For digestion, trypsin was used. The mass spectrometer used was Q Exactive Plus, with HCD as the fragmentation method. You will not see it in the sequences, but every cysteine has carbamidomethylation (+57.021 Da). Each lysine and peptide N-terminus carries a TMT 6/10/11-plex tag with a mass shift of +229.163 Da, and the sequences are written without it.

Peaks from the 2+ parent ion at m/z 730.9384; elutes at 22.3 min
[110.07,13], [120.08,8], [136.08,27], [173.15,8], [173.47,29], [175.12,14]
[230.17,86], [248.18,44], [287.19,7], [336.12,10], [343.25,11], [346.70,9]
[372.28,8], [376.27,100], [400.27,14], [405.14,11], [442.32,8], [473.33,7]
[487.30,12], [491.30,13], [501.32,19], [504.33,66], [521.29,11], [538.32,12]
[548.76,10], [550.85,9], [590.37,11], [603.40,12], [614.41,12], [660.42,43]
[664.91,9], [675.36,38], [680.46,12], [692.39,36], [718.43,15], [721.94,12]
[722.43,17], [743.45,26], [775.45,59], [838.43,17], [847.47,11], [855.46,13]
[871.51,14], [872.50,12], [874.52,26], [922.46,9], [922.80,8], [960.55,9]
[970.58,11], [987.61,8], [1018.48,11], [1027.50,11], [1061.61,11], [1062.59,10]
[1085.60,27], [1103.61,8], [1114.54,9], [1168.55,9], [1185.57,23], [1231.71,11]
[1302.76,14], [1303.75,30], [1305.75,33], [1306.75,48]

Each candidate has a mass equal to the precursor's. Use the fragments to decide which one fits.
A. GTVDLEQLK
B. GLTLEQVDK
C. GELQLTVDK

Candidate B.

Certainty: 0.99
Peak labels: y1 at 376.27, whole tag at 230.17, b8 at 1085.60, b5 at 743.45, b3 at 501.32, precursor-NH3++ at 722.43, y4 at 718.43, b6 at 871.51, b2 at 400.27, y2 at 491.30, b4 at 614.41, precursor-H2O++ at 721.94, y5 at 847.47, b7 at 970.58, y3 at 590.37, y7 at 1061.61, y6 at 960.55, a2 at 372.28, b1 at 287.19, a3 at 473.33